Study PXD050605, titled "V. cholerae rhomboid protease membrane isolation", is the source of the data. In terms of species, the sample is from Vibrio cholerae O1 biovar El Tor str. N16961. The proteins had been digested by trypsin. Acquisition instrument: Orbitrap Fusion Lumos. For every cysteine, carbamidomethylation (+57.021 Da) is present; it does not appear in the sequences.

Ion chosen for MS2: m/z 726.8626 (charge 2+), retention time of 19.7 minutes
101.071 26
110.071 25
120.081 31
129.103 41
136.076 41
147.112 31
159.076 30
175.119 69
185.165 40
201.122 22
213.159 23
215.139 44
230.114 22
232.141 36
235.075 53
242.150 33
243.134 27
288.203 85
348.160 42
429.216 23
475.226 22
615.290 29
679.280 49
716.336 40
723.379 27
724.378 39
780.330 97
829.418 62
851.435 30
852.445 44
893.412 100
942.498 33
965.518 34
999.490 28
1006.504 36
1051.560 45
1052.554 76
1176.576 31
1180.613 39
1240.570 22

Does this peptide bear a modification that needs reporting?
Reportable modification: yes; oxidation on M4 and oxidation on M9.

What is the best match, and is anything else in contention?
VLSM(ox)ILTGM(ox)GADGR 0.99

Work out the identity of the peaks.
y1 (175.119), a2 (185.165), b2 (213.159), y2 (232.141), internal-LSM(ox) (348.160), b4-18 (429.216), y5 (475.226), y7 (679.280), y8-64 (716.336), y8 (780.330), y9-64 (829.418), y9 (893.412), y10-64 (942.498), y10 (1006.504), y12-64 (1176.576), y12 (1240.570)